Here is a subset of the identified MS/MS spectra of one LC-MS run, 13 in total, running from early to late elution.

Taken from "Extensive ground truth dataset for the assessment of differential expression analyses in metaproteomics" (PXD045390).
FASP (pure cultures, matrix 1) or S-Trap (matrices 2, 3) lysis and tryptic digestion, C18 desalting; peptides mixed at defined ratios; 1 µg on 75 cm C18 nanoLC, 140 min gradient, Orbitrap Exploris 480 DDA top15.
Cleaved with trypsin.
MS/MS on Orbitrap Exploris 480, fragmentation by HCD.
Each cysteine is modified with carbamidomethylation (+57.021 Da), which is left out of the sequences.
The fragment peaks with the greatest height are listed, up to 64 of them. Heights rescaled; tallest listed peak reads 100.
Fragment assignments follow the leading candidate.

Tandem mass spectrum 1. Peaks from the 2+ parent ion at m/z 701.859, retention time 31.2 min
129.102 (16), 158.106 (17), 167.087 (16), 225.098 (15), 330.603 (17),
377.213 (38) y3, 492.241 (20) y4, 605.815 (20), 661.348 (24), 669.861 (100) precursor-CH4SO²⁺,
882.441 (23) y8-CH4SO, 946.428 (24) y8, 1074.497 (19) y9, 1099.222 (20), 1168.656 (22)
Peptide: KTVQAM(ox)HVDTTR (very likely)
Modifications: oxidation on M6 | Formula: C57H99N19O20S | Calculated monoisotopic mass: 1401.7034 Da | Bonds covered: 4 of 11

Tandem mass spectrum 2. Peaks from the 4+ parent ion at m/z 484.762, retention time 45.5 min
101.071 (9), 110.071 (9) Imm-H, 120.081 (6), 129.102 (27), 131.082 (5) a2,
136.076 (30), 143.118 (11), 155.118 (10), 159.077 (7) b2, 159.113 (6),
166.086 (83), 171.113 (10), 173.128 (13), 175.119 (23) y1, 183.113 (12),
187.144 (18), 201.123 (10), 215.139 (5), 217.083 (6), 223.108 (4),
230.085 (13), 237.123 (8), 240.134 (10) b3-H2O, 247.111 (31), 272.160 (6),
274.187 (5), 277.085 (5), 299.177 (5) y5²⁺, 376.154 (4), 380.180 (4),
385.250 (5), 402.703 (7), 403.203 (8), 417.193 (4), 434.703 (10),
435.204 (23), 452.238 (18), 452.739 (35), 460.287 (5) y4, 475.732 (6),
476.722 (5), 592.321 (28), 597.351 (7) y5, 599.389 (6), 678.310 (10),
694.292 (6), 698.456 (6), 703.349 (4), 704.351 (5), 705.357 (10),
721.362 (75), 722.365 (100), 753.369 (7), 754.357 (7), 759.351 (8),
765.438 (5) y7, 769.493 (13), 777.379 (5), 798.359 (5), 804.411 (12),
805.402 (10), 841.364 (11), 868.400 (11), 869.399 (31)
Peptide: ASVAGTSSRPVASPAHALTR (very likely)
Modifications: none | Formula: C81H138N28O27 | Calculated monoisotopic mass: 1935.0286 Da | Bonds covered: 5 of 19
Probably co-isolated: VM(ox)EGNFVR/2 at m/z 484.24, with b2 = 247.111; y2 = 274.187; b3 = 376.154; y5 = 592.321; b6 = 694.292; y6 = 721.362; y7 = 868.400

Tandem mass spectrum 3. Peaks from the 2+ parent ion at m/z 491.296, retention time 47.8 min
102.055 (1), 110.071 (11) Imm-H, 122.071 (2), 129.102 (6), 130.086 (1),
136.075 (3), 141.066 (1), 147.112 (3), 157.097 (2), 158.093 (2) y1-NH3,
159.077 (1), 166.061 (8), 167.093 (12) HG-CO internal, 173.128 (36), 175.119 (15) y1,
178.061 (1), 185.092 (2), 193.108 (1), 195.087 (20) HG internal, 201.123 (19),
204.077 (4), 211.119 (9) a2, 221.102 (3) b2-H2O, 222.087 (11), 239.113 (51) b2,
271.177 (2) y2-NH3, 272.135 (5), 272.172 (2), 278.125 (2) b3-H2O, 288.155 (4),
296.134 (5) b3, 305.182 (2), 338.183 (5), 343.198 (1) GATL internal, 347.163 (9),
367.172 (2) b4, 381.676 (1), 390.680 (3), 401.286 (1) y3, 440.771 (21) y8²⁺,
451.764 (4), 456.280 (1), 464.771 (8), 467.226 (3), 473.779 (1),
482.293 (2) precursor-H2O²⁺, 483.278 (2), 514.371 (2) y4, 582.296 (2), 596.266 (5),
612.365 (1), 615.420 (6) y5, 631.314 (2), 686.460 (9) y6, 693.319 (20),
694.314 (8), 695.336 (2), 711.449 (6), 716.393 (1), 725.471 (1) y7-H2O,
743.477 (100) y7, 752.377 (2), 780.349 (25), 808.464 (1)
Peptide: THGATLLIR (near certain)
Modifications: none | Formula: C43H76N14O12 | Calculated monoisotopic mass: 980.5767 Da | Bonds covered: 7 of 8

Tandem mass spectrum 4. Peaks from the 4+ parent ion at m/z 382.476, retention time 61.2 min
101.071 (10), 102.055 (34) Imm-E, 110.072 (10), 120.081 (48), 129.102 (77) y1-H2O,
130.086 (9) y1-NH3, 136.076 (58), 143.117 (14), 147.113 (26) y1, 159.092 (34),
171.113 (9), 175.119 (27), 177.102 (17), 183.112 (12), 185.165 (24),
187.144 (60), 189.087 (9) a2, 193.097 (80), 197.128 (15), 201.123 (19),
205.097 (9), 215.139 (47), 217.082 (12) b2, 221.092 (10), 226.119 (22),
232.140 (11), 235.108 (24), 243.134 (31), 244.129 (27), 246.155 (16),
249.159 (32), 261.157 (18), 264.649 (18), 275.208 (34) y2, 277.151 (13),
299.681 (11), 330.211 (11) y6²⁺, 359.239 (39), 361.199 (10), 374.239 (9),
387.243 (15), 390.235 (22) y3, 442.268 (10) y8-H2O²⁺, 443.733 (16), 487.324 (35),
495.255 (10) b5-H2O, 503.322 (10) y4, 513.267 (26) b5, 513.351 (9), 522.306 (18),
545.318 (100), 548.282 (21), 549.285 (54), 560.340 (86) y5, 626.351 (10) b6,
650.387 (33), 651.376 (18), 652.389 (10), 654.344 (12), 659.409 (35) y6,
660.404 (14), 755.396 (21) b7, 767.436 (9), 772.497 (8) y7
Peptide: TDKPAIELVGIDKK (near certain)
Modifications: none | Formula: C68H119N17O22 | Calculated monoisotopic mass: 1525.8716 Da | Bonds covered: 10 of 13

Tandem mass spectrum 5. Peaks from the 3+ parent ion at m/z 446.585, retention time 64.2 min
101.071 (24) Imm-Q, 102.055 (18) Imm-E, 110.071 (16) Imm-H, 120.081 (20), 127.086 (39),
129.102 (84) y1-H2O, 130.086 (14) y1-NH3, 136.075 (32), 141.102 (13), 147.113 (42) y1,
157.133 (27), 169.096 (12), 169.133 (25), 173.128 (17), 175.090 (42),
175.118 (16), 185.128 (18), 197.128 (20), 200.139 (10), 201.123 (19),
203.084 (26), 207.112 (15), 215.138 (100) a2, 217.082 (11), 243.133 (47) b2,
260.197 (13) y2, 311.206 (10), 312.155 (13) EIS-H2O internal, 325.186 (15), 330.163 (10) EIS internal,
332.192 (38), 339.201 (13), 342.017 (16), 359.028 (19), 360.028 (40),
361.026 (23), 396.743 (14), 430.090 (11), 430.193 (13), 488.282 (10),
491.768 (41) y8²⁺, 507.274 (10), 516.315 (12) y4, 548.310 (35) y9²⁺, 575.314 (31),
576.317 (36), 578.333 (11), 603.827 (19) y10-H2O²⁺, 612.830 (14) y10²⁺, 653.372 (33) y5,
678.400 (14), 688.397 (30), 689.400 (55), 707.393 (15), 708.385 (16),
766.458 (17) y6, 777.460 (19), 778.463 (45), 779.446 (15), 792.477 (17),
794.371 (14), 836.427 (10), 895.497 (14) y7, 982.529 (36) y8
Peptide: LEISELHQQLK (near certain)
Modifications: none | Formula: C59H100N16O19 | Calculated monoisotopic mass: 1336.7351 Da | Bonds covered: 9 of 10

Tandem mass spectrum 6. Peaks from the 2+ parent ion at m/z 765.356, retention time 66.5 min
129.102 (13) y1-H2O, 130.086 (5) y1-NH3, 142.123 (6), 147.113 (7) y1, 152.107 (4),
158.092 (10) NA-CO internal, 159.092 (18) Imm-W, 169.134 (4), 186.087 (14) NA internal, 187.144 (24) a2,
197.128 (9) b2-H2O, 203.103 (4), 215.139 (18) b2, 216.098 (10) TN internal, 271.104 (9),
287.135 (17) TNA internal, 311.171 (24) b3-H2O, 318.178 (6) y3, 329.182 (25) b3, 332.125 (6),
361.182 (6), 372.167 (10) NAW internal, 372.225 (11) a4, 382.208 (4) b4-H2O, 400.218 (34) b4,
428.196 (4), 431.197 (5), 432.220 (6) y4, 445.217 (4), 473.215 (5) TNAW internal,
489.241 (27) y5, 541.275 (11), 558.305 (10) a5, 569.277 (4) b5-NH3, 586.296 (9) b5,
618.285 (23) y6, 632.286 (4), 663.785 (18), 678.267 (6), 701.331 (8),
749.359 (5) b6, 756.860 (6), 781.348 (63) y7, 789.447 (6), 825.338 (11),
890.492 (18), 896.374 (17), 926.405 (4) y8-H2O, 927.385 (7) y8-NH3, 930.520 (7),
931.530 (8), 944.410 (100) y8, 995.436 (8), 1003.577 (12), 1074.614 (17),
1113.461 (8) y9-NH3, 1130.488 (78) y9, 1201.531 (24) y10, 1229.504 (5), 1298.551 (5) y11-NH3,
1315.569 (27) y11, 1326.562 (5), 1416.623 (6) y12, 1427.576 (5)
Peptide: LTNAWYYEGNGNK (near certain)
Modifications: none | Formula: C69H96N18O22 | Calculated monoisotopic mass: 1528.6947 Da | Bonds covered: 11 of 12
Probably co-isolated: TTPSM(ox)VAFSDDGER/2 at m/z 764.83, with b2 = 203.103; y3 = 361.182; y6 = 678.267; y7 = 825.338; y8 = 896.374; y9 = 995.436; y11 = 1229.504; y12 = 1326.562

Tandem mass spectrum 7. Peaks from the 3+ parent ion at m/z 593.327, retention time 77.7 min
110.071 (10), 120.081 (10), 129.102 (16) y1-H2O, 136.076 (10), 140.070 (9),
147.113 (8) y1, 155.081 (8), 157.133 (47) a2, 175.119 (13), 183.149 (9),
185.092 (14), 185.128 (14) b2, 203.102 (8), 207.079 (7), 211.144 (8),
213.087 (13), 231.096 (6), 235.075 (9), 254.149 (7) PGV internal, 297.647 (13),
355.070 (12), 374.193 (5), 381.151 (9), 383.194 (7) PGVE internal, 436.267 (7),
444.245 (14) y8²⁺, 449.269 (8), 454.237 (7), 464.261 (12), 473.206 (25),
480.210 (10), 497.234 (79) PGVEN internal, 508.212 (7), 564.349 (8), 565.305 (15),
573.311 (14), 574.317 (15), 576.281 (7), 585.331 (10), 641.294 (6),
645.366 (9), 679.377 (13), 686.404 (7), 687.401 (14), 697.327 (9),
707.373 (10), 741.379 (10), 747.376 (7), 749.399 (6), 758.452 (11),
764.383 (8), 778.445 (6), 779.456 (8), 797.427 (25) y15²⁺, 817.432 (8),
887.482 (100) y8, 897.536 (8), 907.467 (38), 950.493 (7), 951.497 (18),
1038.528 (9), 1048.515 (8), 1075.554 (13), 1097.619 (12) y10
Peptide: AIPGVENPLPSEKDLAK (very likely)
Modifications: none | Formula: C79H132N20O26 | Calculated monoisotopic mass: 1776.9622 Da | Bonds covered: 4 of 16
Probably co-isolated: M(ox)SGDVDYLLR/2 at m/z 592.78, with y1 = 175.119; b2 = 235.075; y4 = 564.349; y5 = 679.377; y6 = 778.445; y8 = 950.493

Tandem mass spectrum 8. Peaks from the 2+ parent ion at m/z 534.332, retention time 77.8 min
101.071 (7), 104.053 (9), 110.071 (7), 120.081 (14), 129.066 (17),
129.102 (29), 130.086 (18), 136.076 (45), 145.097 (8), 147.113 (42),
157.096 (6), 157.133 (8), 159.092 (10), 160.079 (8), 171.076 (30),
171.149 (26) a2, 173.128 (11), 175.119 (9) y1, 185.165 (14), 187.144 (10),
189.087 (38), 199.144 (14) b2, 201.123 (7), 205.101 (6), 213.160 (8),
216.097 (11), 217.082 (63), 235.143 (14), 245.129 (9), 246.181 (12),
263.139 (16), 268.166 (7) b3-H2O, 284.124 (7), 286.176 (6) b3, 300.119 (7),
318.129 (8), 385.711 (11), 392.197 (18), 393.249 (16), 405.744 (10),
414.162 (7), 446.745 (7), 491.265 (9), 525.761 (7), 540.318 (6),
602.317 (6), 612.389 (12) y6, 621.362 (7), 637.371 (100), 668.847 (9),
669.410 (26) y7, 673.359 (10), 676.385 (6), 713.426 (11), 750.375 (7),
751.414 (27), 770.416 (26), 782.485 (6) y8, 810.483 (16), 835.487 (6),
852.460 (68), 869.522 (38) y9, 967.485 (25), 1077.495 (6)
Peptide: VVSIGPAVGIR (very likely)
Modifications: none | Formula: C48H86N14O13 | Calculated monoisotopic mass: 1066.6499 Da | Bonds covered: 5 of 10
Probably co-isolated: TDTNPFFVK/2 at m/z 534.77, with y1 = 147.113; b2 = 217.082; y2 = 246.181; b3 = 318.129; y3 = 393.249; y4 = 540.318; y5 = 637.371; y6 = 751.414; y7 = 852.460; y8 = 967.485

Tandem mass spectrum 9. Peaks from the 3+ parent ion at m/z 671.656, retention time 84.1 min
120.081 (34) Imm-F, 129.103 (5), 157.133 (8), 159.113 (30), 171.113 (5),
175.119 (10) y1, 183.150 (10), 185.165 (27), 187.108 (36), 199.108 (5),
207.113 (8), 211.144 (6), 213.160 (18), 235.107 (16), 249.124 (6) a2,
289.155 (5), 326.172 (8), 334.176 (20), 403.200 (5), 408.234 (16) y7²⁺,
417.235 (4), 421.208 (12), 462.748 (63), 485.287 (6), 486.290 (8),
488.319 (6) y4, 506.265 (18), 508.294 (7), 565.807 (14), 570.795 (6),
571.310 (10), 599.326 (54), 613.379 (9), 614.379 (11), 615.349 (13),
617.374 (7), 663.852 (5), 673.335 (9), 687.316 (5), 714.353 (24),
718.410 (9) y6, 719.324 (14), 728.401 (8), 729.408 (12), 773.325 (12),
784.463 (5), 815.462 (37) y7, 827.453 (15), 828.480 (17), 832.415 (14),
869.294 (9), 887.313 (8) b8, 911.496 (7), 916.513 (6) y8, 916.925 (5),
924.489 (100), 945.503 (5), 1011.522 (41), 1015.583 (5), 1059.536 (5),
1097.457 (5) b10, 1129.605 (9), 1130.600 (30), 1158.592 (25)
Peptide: EFDGGHDEPLTPTEIVTR (very likely)
Modifications: none | Formula: C87H133N23O32 | Calculated monoisotopic mass: 2011.9487 Da | Bonds covered: 6 of 17

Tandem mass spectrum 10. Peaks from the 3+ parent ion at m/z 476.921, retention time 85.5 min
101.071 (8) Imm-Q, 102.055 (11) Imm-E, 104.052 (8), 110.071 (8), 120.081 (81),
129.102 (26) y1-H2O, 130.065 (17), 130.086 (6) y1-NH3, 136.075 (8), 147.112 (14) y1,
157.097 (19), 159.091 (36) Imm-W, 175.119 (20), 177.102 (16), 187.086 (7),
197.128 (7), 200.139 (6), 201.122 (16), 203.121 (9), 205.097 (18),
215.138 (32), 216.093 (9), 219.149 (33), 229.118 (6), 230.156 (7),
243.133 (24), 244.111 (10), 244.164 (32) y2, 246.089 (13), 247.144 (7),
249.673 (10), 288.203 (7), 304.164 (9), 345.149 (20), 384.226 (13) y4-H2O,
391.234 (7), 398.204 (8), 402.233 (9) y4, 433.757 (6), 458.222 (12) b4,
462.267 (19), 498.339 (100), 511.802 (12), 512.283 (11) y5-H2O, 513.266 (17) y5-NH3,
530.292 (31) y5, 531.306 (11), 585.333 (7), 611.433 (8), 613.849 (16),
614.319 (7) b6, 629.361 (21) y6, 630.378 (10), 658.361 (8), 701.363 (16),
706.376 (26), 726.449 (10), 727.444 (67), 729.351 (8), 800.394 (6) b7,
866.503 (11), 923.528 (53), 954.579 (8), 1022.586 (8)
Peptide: TNELVGWVQGTPK (near certain)
Modifications: none | Formula: C64H101N17O20 | Calculated monoisotopic mass: 1427.7409 Da | Bonds covered: 7 of 12

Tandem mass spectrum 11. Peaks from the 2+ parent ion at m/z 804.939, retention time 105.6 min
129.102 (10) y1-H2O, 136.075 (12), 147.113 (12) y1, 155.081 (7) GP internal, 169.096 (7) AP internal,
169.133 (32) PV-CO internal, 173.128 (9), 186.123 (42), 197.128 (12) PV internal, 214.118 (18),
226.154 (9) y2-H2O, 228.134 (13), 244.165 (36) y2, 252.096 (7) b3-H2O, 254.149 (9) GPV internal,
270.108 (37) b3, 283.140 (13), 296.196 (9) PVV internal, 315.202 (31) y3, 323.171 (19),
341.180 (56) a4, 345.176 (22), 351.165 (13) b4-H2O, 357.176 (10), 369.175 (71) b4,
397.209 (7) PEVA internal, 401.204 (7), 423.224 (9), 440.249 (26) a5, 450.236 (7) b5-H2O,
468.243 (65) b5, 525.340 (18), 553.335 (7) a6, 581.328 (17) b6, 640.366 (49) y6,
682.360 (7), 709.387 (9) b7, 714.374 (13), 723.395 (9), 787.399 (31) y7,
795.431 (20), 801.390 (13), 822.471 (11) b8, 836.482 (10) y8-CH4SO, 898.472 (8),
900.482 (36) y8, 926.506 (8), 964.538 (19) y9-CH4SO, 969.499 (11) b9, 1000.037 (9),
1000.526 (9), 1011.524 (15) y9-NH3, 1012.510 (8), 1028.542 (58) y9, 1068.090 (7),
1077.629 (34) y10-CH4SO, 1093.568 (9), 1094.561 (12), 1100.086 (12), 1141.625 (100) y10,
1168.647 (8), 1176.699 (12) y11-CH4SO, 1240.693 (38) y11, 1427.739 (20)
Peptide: DGPVVIQLM(ox)PEVAPK (near certain)
Modifications: oxidation on M9 | Formula: C72H121N17O22S | Calculated monoisotopic mass: 1607.8593 Da | Bonds covered: 10 of 14

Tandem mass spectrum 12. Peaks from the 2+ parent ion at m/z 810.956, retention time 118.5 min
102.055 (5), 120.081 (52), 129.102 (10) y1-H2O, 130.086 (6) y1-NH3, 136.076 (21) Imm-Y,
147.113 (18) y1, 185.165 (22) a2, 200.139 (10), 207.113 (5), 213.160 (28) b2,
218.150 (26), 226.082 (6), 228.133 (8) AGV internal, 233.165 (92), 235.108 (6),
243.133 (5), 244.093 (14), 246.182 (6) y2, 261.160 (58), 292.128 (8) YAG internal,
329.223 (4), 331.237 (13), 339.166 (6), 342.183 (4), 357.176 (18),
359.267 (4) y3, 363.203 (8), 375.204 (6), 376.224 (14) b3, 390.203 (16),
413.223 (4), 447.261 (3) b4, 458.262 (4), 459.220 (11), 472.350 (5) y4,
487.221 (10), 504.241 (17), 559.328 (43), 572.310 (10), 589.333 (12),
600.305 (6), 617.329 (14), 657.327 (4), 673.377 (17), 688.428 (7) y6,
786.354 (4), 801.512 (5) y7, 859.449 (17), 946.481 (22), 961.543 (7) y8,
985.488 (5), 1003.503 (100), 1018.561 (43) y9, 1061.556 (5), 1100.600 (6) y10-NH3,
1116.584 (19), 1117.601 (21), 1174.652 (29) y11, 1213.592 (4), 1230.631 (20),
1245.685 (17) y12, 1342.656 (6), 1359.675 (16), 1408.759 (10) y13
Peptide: VLYAGVGCITDLIVK (near certain)
Modifications: only the fixed ones | Formula: C74H125N17O21S | Calculated monoisotopic mass: 1619.8957 Da | Bonds covered: 11 of 14
Probably co-isolated: FLENLGSWNPMLAK/2 at m/z 810.42, with y2 = 218.150; b2 = 261.160; y3 = 331.237; b3 = 390.203; y5 = 559.328; b5 = 617.329; y6 = 673.377; y7 = 859.449; y8 = 946.481; y9 = 1003.503; y10 = 1116.584; y11 = 1230.631; y12 = 1359.675

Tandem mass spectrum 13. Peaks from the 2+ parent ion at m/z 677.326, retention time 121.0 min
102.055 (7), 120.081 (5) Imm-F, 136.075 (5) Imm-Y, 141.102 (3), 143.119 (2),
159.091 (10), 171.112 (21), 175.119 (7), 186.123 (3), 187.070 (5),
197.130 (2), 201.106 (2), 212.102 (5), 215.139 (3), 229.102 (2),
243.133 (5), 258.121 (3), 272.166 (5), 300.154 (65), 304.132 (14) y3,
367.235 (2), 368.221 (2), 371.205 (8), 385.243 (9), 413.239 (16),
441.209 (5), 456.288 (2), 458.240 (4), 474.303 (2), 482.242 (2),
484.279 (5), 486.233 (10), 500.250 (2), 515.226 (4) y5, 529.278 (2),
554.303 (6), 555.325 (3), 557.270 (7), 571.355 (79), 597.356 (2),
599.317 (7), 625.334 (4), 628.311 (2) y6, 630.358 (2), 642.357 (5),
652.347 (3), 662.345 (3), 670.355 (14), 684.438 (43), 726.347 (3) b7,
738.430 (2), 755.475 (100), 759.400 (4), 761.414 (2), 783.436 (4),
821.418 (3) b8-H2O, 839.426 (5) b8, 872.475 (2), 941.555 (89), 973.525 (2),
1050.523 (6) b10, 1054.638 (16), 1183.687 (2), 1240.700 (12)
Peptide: ISGFTGYLPNPMG (very likely)
Modifications: none | Formula: C62H92N14O18S | Calculated monoisotopic mass: 1352.6435 Da | Bonds covered: 3 of 12
Probably co-isolated: IGELWALPSLVR/2 at m/z 677.40, with b2 = 171.112; y1 = 175.119; b3 = 300.154; b4 = 413.239; y4 = 474.303; y5 = 571.355; b5 = 599.317; b6 = 670.355; y6 = 684.438; y7 = 755.475; b7 = 783.436; y8 = 941.555; y9 = 1054.638; y10 = 1183.687; y11 = 1240.700